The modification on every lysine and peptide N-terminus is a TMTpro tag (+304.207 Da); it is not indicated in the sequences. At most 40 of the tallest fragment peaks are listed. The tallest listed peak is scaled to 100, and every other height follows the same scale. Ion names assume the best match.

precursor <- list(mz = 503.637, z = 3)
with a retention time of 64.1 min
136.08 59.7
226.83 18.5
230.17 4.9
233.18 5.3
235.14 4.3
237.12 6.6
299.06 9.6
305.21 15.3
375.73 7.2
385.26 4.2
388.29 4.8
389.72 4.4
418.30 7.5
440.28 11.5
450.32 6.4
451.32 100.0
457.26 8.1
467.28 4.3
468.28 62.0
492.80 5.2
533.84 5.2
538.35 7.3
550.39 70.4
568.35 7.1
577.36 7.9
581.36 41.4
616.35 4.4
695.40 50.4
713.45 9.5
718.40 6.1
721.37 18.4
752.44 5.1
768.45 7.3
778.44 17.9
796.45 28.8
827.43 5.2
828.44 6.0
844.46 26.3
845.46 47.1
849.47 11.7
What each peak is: {"y1 +K": 451.32, "y2 +V": 550.39, "y3 +Y": 713.45, "b1 +Y": 468.28, "b2 +L": 581.36, "b3 +N": 695.40, "b4 +T": 796.45, "b4-H2O": 778.44, "a1": 440.28, "a4": 768.45, "Imm-Y": 136.08, "whole tag": 305.21}
Call: YLNTYVK 99%
PTMs: only the fixed ones | Elemental formula: C59[13C]14H115N11[15N]4O18 | Explained intensity: 65% | Cleavages seen: 6 of 6 | Order not shown by the fragments: none

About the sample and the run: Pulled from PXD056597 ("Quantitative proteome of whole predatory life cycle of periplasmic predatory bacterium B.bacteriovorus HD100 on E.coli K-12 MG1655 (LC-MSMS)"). The specimen is from Bdellovibrio bacteriovorus HD100. Sample details: strain: HD100 and K-12 MG1655; material: cell pellet; genotype: wild type; medium: Ca/HEPES buffer. Digestion: trypsin. Acquired on Orbitrap Fusion Lumos.